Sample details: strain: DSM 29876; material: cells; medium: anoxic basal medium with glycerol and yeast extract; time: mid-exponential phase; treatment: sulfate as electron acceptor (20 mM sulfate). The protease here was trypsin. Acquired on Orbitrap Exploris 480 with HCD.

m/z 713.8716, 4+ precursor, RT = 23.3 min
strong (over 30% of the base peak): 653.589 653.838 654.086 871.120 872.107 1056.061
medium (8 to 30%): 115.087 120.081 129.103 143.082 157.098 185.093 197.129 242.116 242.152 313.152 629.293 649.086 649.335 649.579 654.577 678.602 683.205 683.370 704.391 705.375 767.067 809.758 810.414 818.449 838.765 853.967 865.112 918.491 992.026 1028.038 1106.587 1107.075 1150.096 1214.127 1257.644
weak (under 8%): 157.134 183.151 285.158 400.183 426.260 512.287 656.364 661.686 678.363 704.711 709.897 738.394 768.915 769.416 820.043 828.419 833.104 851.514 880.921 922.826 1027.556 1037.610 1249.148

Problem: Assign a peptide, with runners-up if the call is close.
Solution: AAVPSGASTGAFEAVELRDGDKSRYLGK
Match confidence: confident
Alternatives: none found

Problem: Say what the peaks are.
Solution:
851.514: y7
426.260: y7++
512.287: y9++ +GD
704.391: y12++ +LRD
768.915: y13++ +E
818.449: y14++ +V
853.967: y15++ +A
918.491: y16++ +E
992.026: y17++ +F
661.686: y17+++
1027.556: y18++ +A
1056.061: y19++ +G
1106.587: y20++ +T
1150.096: y21++ +S
767.067: y21+++
1214.127: y23++ +GA
809.758: y23+++
1257.644: y24++ +S
838.765: y24+++
871.120: y25+++ +P
653.589: y25++++
143.082: b2 +AA
242.152: b3 +V
129.103: y1-H2O
1249.148: y24-NH3++
115.087: a2
157.098: int(PS-CO)
185.093: int(PS)
197.129: int(VP)
242.116: int(PSG)
313.152: int(PSGA)
400.183: int(PSGAS)
120.081: imm. F
653.838: y25++++ isotope
654.086: y25++++ 2nd isotope
769.416: y13++ isotope